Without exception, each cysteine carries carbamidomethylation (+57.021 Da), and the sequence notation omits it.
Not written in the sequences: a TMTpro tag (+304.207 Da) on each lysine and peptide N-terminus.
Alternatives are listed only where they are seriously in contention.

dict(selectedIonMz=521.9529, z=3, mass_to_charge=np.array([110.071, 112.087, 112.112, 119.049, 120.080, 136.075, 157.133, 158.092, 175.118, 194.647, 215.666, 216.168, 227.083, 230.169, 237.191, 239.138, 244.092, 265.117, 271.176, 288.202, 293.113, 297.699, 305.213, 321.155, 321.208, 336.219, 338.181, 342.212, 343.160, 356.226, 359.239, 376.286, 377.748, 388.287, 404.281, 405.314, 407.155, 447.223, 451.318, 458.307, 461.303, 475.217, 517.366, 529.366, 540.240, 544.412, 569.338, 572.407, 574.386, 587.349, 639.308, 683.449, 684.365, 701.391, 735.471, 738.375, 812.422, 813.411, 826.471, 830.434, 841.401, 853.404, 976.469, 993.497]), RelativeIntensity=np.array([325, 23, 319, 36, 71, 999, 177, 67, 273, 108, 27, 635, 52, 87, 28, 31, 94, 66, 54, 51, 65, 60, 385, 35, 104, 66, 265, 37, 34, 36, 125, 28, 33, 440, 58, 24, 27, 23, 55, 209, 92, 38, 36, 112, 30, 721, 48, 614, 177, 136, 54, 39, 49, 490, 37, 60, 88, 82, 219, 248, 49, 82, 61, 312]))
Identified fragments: y(1) +R (175.12); y(2) +Y (338.18); y(4) +SD (540.24); y(5) +V (639.31); y(6) +V (738.38); y(7) +D (853.40); b(1) +V (404.28); b(2) +L (517.37); b(3) +G (574.39); b(4)^2 +H (356.23); b(5) +D (826.47); y(1)-NH3 (158.09); y(2)-NH3 (321.16); a(1) (376.29); H immonium (110.07); R-NH3 immonium (112.09); Y immonium (136.08); cleaved tag (305.21)
Top candidate: VLGHDVVSDYR - secure, 99%
Modifications: only the fixed ones | Chemical formula: C63[13C]7H111N17[15N]2O21 | Calculated monoisotopic mass: 1562.8377 Da | Share of listed intensity explained: 33% | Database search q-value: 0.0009 | Neutral mass: 1562.837 Da | Stretches of unproven order: S8-D9

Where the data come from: Proteins were cut into peptides with trypsin. Instrument for these spectra: Orbitrap Exploris 480. These are deconvoluted peaks, so an ion of higher charge, the precursor included, can appear at its 1+ m/z.